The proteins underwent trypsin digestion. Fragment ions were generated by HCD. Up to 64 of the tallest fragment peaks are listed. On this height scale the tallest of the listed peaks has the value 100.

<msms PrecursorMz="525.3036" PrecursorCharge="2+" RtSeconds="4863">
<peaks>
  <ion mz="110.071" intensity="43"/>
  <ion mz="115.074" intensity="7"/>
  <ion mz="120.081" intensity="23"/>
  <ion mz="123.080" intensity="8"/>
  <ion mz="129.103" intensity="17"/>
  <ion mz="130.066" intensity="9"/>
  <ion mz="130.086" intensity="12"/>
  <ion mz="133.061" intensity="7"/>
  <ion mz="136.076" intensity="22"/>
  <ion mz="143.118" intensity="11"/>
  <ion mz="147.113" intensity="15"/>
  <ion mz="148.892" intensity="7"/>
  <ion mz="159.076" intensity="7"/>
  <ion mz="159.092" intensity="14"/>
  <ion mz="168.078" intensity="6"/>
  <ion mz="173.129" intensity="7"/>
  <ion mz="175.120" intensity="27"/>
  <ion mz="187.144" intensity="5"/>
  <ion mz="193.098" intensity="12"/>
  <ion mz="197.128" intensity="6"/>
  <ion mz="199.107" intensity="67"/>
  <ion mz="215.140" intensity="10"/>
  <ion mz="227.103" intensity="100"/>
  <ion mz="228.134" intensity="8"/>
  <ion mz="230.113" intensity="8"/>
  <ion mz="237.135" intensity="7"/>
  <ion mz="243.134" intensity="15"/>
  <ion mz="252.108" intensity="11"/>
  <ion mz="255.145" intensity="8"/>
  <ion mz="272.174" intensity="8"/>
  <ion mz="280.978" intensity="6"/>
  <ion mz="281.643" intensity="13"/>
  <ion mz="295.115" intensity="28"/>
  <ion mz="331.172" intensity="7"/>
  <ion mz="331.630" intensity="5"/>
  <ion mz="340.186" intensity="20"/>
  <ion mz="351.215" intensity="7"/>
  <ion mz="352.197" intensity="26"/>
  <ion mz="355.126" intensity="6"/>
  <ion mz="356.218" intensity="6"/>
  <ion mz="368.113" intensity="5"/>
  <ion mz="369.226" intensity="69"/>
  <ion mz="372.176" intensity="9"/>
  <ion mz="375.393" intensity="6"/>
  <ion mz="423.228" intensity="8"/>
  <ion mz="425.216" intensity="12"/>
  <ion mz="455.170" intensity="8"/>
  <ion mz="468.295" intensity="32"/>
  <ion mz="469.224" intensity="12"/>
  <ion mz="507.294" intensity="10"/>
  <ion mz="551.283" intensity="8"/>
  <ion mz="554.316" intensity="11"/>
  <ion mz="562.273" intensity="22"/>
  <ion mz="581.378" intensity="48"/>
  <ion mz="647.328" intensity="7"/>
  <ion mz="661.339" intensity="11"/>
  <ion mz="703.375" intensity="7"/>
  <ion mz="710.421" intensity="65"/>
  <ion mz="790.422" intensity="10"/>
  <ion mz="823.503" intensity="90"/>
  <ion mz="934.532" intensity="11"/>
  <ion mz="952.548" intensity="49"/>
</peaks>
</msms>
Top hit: PELELVPPR
Match confidence: 99%
Could also be: none in contention
Modified residues: none
Formula: C48H80N12O14
Theoretical neutral mass: 1048.5917 Da
Mass error: +0.9 ppm
Bonds covered: 8 of 8
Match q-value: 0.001
Peak assignments: y1 (175.12) | internal-VP (197.13) | a2 (199.11) | internal-EL-CO (215.14) | b2 (227.10) | internal-EL (243.13) | y2-NH3 (255.15) | y2 (272.17) | b3 (340.19) | y3-H2O (351.22) | y3-NH3 (352.20) | internal-LEL (356.22) | y3 (369.23) | internal-ELE (372.18) | y4 (468.30) | b4 (469.22) | y5 (581.38) | y6 (710.42) | y7 (823.50) | y8-H2O (934.53) | y8 (952.55)